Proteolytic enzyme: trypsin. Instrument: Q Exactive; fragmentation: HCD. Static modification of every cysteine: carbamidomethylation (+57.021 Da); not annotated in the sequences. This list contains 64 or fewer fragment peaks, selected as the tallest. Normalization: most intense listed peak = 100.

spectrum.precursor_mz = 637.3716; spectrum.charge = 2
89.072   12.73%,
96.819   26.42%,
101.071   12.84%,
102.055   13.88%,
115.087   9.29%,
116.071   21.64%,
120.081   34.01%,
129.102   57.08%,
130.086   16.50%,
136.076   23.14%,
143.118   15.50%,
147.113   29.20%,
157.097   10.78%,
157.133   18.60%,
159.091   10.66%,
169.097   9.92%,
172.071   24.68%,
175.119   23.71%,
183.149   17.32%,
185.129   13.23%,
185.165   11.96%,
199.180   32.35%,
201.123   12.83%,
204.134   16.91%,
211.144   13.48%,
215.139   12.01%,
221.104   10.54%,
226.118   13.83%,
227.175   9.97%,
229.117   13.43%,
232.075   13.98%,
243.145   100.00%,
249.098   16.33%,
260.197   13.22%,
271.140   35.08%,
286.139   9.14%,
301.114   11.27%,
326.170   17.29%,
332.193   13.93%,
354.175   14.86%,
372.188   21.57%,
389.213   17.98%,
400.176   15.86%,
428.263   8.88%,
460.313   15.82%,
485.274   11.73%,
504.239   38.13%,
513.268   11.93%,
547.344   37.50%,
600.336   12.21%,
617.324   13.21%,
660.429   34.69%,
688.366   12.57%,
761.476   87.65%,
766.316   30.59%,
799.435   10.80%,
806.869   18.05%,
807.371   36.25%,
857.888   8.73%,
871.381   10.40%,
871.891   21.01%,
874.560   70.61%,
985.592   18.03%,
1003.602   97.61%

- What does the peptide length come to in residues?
  Residues: 13.

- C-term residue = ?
  It is lysine (K).

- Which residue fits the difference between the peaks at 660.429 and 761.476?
  The gap comes to 101.047. The residue that fits is threonine (T), residue mass 101.048.

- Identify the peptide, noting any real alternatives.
  GGGVELTLSSLLK (confident)

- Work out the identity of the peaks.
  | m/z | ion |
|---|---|
| 243.15 | a4 |
| 1003.60 | y9 |
| 761.48 | y7 |
| 874.56 | y8 |
| 129.10 | y1-H2O |
| 547.34 | y5 |
| 271.14 | b4 |
| 660.43 | y6 |
| 147.11 | y1 |
| 172.07 | b3 |
| 985.59 | y9-H2O |
| 130.09 | y1-NH3 |
| 460.31 | y4 |
| 102.06 | E immonium |
| 260.20 | y2 |
| 513.27 | b6 |
| 485.27 | a6 |
| 286.14 | int. GVE |

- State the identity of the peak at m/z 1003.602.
  m/z 1003.602 is identified as y9, representing the last 9 residues (ELTLSSLLK), charge 1+.